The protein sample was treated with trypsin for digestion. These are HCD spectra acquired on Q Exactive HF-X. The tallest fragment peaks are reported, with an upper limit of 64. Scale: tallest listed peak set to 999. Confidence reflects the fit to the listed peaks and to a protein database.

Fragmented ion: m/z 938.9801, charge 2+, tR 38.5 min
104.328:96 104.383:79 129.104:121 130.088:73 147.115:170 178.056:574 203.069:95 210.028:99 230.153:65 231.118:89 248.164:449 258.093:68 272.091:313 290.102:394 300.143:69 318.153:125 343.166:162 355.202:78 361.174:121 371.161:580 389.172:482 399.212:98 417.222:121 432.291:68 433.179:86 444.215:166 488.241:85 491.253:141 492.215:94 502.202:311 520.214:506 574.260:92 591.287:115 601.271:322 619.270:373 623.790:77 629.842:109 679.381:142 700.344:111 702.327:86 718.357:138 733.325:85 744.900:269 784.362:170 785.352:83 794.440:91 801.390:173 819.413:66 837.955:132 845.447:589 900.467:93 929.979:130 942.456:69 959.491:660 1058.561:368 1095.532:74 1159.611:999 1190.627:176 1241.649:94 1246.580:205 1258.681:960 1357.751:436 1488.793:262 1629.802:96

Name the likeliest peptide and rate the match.
SDSVMVVTVNPEKNETK (confidence 99%)

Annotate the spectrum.
y10 1159.611; y11 1258.681; y8 959.491; y7 845.447; b4-H2O 371.161; b5 520.214; b4 389.172; y2 248.164; y12 1357.751; b3 290.102; y9 1058.561; b6-H2O 601.271; b3-H2O 272.091; b5-H2O 502.202; y13²⁺ 744.900; y13 1488.793; b8-H2O 801.390; y1 147.115; y12²⁺ 679.381; y4 491.253; b7 718.357; y15²⁺ 837.955; precursor-H2O²⁺ 929.979; int(SVM) 318.153; a4 361.174; y1-H2O 129.104; int(SVMV) 417.222; b7-H2O 700.344; y11²⁺ 629.842; b15 1629.802; b2 203.069; a5 492.215; y11-NH3 1241.649; b9-H2O 900.467; y14²⁺ 794.440; int(VM) 231.118; int(DSVM) 433.179; int(PEK) 355.202; y1-NH3 130.088; y8-NH3 942.456; int(SVM-H2O) 300.143; y2-H2O 230.153

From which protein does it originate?
Polyisoprenyl-teichoic acid--peptidoglycan teichoic acid transferase TagU (tagU, A0AAW8R9A5, Carnobacterium divergens), residues 82 to 98.

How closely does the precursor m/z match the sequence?
Theoretical m/z = 938.9697, thus error = +11.1 ppm.

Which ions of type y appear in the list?
y1, y2, y4, y7, y8, y9, y10, y11, y12, y13, y14 and y15.

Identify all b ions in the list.
b2, b3, b4, b5, b7 and b15.